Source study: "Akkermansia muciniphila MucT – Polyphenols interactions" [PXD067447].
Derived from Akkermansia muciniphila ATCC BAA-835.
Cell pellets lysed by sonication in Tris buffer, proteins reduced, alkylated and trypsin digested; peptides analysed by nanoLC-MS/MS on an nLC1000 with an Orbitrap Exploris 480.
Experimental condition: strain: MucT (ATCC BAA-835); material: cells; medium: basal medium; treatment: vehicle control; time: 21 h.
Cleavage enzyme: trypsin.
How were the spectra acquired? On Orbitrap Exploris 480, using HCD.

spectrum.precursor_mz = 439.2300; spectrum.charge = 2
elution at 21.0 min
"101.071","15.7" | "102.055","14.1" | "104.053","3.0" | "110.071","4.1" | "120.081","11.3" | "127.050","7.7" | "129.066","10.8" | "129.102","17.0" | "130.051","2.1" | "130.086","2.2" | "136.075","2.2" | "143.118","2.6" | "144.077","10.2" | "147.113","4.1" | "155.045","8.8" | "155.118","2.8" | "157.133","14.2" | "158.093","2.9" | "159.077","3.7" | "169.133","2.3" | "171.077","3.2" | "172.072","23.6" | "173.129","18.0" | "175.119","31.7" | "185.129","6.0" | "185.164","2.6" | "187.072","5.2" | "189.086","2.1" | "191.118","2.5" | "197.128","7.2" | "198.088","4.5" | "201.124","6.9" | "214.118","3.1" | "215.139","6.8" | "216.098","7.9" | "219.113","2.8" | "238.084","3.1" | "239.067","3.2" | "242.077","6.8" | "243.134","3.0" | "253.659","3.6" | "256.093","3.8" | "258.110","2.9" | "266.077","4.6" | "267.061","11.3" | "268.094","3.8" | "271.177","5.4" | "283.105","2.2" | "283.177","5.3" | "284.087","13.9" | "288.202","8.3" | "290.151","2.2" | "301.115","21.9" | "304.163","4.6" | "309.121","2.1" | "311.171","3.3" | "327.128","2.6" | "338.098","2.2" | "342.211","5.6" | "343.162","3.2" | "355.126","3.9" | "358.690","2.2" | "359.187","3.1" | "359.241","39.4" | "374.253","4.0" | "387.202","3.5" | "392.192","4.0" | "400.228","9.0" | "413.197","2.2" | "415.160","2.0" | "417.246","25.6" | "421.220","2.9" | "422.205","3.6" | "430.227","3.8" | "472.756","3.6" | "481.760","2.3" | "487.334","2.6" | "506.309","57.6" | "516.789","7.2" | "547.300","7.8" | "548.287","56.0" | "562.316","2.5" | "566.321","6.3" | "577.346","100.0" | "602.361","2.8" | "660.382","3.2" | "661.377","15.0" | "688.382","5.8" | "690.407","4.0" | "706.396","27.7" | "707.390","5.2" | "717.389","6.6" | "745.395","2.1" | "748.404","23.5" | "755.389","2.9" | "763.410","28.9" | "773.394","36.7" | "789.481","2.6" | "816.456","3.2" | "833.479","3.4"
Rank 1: NGEAFALR
Posterior probability: 99%
Modified residues: none; Elemental formula: C38H60N12O12; Theoretical neutral mass: 876.4454 Da; Mass error: +0.1 ppm; Share of listed intensity explained: 51%; Species: Akkermansia muciniphila; Measured neutral mass: 876.445 Da; Stretches of unproven order: none
Assigned peaks:
577.346,y5
506.309,y4
359.241,y3
175.119,y1
763.410,y7
706.396,y6
172.072,b2
301.115,b3
157.133,internal-AL-CO
102.055,immonium E
284.087,b3-NH3
120.081,immonium F
144.077,a2
155.045,b2-NH3
288.202,y2
185.129,internal-AL
688.382,y6-H2O
342.211,y3-NH3
271.177,y2-NH3
187.072,internal-GE
355.126,b4-NH3
430.227,precursor-H2O(2+)
159.077,internal-GE-CO
253.659,y4(2+)
158.093,y1-NH3
258.110,internal-GEA
219.113,internal-AF
191.118,internal-AF-CO
290.151,internal-AFA
283.105,b3-H2O
745.395,y7-H2O
Probable second peptide in the scan: QLTHDAGLTVDDIAKR/4 at m/z 438.99, with y3 374.253, y4 487.334, y5 602.361, y6 717.389, y7 816.456